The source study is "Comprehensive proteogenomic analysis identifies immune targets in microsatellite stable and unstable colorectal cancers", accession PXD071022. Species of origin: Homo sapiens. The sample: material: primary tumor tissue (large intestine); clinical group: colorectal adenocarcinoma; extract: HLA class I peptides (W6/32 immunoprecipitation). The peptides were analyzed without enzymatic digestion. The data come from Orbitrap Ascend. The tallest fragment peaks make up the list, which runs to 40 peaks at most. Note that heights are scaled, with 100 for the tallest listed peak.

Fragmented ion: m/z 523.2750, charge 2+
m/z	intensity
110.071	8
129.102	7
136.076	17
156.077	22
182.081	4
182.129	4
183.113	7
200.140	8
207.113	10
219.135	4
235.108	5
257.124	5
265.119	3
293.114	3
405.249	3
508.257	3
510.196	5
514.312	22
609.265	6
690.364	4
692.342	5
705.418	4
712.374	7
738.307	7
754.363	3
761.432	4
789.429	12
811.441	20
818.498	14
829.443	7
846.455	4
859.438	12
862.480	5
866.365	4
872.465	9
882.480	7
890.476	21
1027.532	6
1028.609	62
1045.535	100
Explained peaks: y1 = 156.077, y2 = 257.124, y6 = 712.374, y7 = 811.441, y8 = 882.480, b2 = 235.108, b6 = 690.364, b7 = 789.429, b8 = 890.476, b8-H2O = 872.465, a2 = 207.113, a7 = 761.432, a8 = 862.480, H immonium = 110.071, Y immonium = 136.076
First choice: YAVERAVTH
Estimated confidence: 85%
Other candidates: YAVDRAITH (10%)
Formula: C46H72N14O14
Calculated monoisotopic mass: 1044.5352 Da
Protein: Heterogeneous nuclear ribonucleoprotein L-like (HNRNPLL, Q8WVV9)
Residues: 383-391
Protein's organism: Homo sapiens
Measured neutral mass: 1044.535 Da